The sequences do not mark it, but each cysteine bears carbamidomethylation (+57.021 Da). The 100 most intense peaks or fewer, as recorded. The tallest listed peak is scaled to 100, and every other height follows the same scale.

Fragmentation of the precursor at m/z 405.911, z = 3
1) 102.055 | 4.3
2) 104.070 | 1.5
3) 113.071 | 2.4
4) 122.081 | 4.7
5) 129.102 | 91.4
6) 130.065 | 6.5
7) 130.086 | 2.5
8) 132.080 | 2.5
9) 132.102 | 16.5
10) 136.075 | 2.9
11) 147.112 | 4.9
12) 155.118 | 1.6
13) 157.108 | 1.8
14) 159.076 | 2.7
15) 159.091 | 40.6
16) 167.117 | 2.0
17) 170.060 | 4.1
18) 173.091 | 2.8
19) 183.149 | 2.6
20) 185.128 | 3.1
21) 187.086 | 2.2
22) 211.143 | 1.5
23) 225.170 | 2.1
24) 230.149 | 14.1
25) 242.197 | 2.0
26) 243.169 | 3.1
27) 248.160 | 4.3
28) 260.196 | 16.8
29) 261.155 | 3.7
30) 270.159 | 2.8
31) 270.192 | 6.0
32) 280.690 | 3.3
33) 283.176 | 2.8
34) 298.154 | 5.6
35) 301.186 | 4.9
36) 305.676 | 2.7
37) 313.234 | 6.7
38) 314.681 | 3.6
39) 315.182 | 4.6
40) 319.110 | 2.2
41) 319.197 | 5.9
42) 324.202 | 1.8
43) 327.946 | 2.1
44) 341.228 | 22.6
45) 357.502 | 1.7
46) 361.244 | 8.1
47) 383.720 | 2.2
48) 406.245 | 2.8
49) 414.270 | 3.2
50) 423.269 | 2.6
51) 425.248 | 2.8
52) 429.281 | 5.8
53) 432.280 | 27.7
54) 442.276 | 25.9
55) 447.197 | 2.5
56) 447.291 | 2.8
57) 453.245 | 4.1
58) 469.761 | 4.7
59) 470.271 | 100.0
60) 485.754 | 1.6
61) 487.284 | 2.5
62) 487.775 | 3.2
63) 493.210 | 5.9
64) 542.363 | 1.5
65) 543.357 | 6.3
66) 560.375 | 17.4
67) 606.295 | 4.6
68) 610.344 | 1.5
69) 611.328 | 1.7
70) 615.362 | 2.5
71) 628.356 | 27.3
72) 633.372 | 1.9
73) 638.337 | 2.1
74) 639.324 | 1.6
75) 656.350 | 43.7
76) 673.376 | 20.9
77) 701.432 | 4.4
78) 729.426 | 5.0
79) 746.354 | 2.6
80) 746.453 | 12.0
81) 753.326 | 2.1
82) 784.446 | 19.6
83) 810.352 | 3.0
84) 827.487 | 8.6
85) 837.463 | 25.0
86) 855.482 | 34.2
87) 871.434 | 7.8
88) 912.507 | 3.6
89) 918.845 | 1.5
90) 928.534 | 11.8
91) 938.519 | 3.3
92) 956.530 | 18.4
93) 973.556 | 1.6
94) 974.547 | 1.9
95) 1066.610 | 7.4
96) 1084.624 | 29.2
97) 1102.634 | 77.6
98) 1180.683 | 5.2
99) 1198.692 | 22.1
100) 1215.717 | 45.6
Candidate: RLAEWKATKL
Assignment confidence: almost certain, 99%
Modified residues: none
Chemical formula: C56H94N16O14
Matched intensity: 64%
Backbone bonds with an ion: 8 of 9
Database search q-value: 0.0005
From protein: Phosducin-like protein 3 (PDCL3, Q9H2J4)
Location: 78-87
Stretches of unproven order: R1-L2
Labelled peaks: 102.055 = E immonium, 132.102 = y1, 159.091 = W immonium, 173.091 = internal-AT, 185.128 = internal-LA, 230.149 = internal-TK, 242.197 = a2, 243.169 = y2-17, 260.196 = y2, 270.192 = b2, 280.690 = y5^2, 283.176 = internal-KAT-18, 301.186 = internal-KAT, 313.234 = a3, 315.182 = internal-WK, 324.202 = b3-17, 341.228 = b3, 361.244 = y3, 383.720 = b6-18^2, 414.270 = y4-18, 429.281 = internal-KATK, 432.280 = y4, 442.276 = a4, 453.245 = b4-17, 469.761 = b8-18^2, 470.271 = b4, 542.363 = y5-18, 560.375 = y5, 628.356 = a5, 638.337 = b5-18, 639.324 = b5-17, 656.350 = b5, 729.426 = y6-17, 746.453 = y6, 784.446 = b6, 827.487 = a7, 837.463 = b7-18, 855.482 = b7, 928.534 = a8, 938.519 = b8-18, 956.530 = b8, 1066.610 = b9-18, 1084.624 = b9, 1215.717 = parent

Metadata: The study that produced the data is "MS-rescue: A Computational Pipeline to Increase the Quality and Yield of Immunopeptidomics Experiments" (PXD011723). Sampled organism(s): Homo sapiens. The analysis was done without digesting the sample with a protease. The instrument in this experiment was Orbitrap Fusion Lumos.